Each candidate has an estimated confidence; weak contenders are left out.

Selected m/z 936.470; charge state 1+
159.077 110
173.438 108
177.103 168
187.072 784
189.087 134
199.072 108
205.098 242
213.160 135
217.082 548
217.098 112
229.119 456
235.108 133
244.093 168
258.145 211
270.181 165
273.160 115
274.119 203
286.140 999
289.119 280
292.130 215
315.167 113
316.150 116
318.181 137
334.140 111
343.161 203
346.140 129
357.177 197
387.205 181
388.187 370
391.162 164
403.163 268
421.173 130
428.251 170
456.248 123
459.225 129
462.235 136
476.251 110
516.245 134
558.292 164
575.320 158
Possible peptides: {"GEVLGFSEV": "fairly high, 90%"}
Elemental formula: C42H65N9O15
Monoisotopic mass: 935.4600 Da
Explained intensity: 44%
Bonds covered: 3 of 8
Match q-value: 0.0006
Taxon: Homo sapiens
Neutral mass: 935.463 Da
Fragment assignments:
mz,ion
187.072,b2
286.140,b3
456.248,b5
229.119,y2-H2O
316.150,y3-H2O
159.077,a2
258.145,a3
428.251,a5
270.181,internal VLG
274.119,internal GFS-H2O
292.130,internal GFS
318.181,internal LGF
421.173,internal GFSE

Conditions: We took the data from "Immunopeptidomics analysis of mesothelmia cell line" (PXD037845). Material from Homo sapiens was analysed. Was there a digestion step? No, the peptides were measured without protease treatment. Measured on Orbitrap Fusion.